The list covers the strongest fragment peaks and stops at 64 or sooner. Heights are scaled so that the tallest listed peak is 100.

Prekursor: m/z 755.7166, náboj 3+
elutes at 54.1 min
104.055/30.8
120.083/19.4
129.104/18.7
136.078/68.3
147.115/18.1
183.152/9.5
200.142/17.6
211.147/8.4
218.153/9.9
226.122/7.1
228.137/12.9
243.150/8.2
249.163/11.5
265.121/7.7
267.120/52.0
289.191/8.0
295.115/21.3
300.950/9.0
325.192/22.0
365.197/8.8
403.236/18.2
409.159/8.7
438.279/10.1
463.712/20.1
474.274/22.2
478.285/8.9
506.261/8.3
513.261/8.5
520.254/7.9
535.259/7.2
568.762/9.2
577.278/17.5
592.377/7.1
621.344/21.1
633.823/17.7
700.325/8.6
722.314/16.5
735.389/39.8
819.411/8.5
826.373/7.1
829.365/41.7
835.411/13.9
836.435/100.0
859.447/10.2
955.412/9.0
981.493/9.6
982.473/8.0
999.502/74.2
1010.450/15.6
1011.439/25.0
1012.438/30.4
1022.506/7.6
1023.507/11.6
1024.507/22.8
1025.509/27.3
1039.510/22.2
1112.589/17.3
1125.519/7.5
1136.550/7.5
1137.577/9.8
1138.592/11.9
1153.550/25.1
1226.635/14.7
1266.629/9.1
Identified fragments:
- 147.12: y1 +K
- 218.15: y2 +A
- 289.19: y3 +A
- 403.24: y4 +N
- 474.27: y5 +A
- 621.34: y6 +F
- 735.39: y7 +N
- 836.44: y8 +T
- 999.50: y9 +Y
- 1112.59: y10 +L
- 1226.64: y11 +N
- 295.12: b2 +MY
- 409.16: b3 +N
- 700.33: b5 +KY
- 829.37: b6 +E
- 463.71: b7(2+) +P
- 1039.51: b8 +L
- 520.25: b8(2+)
- 1153.55: b9 +N
- 577.28: b9(2+)
- 1266.63: b10 +L
- 633.82: b10(2+)
- 129.10: y1-H2O
- 200.14: y2-H2O
- 819.41: y8-NH3
- 981.49: y9-H2O
- 982.47: y9-NH3
- 568.76: b9-NH3(2+)
- 267.12: a2
- 183.15: int(PL-CO)
- 211.15: int(PL)
- 228.14: int(LN)
- 243.15: int(NK)
- 265.12: int(YT)
- 325.19: int(PLN)
- 438.28: int(PLNL)
- 535.26: int(NKYE)
- 104.06: Imm-M
- 120.08: Imm-F
- 136.08: Imm-Y
Call: MYNKYEPLNLYTNFANAAK - high, 99%
Mods: none
Elemental formula: C104H153N25O30S
Error: +15.2 ppm
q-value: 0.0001
From protein: Acyl-CoA synthetase (RAK27_14900, A0AAW9JZ88)
Position in protein: 1-19
Organism: Carnobacterium maltaromaticum
Neutral mass: 2264.128 Da
Stretches of unproven order: M1-Y2, K4-Y5

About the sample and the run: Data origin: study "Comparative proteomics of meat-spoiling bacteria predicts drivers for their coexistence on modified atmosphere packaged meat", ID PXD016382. The sample: material: bacterial cells; medium: meat simulation medium; time: exponential growth phase. The digestion used trypsin. Instrument: Q Exactive HF-X, HCD.